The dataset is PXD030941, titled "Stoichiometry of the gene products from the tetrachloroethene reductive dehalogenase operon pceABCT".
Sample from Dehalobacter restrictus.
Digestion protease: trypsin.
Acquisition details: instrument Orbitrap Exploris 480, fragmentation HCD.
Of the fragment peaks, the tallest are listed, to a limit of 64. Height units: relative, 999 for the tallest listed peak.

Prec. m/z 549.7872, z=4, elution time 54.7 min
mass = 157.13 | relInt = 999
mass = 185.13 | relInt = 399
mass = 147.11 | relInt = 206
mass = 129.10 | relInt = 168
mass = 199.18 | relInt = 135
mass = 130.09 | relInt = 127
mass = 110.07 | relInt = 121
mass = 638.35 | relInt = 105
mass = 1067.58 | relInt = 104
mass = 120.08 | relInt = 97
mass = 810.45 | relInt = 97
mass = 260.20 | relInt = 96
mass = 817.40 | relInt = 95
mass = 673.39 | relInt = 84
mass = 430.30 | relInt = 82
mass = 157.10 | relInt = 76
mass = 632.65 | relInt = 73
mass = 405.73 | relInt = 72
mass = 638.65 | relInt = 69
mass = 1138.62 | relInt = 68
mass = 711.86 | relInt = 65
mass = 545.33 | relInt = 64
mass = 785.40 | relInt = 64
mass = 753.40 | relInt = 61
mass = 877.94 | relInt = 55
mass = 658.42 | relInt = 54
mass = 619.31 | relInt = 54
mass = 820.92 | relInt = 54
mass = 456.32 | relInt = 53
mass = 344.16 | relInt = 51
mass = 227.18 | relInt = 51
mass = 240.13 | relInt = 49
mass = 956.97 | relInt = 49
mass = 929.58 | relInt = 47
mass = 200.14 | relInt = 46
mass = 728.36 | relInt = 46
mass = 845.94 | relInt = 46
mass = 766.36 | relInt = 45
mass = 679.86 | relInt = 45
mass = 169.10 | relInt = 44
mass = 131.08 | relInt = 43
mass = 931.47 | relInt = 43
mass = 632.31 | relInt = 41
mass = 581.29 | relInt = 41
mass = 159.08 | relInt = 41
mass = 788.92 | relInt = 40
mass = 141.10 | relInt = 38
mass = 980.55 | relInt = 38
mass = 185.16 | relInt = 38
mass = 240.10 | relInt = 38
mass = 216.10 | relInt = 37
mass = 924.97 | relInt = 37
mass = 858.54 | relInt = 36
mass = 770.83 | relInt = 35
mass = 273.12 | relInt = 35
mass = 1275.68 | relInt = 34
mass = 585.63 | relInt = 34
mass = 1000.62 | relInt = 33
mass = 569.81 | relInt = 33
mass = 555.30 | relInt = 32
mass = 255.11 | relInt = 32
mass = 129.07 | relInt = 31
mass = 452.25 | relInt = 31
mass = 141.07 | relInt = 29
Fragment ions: 110.07 is immonium H; 120.08 is immonium F; 129.10 is y1-H2O; 130.09 is y1-NH3; 131.08 is GT-CO internal; 141.07 is GT-H2O internal; 147.11 is y1; 157.10 is VG internal; 157.13 is a2; 159.08 is GT internal; 185.13 is b2; 199.18 is IL-CO internal; 216.10 is TN internal; 227.18 is IL internal; 255.11 is GTN-H2O internal; 260.20 is y2; 273.12 is GTN internal; 344.16 is GTNA internal; 405.73 is y7²⁺; 430.30 is y4; 545.33 is y5; 569.81 is y11²⁺; 585.63 is y16³⁺; 619.31 is y17³⁺; 638.35 is y12²⁺; 673.39 is y6; 679.86 is y13-CH4SO²⁺; 711.86 is y13²⁺; 753.40 is y14-CH4SO²⁺; 785.40 is y14²⁺; 810.45 is y7; 817.40 is b16-H2O²⁺; 820.92 is y15²⁺; 845.94 is y16-CH4SO²⁺; 877.94 is y16²⁺; 924.97 is y18-CH4SO²⁺; 956.97 is y18²⁺; 980.55 is y9; 1067.58 is y10; 1138.62 is y11; 1275.68 is y12
Candidates, best first:
  AIVGTNAFM(+15.99)HASGIHQDGILK (prob. 0.99)
Mods: oxidation on M9
Calculated mass: 2195.1157 Da
Explained intensity: 81%
Backbone bonds with an ion: 17 of 20
Organism: Dehalobacter restrictus
Neutral mass: 2195.120 Da
Order not fixed by the main ion series: A1-I2, G13-I14, G18-I19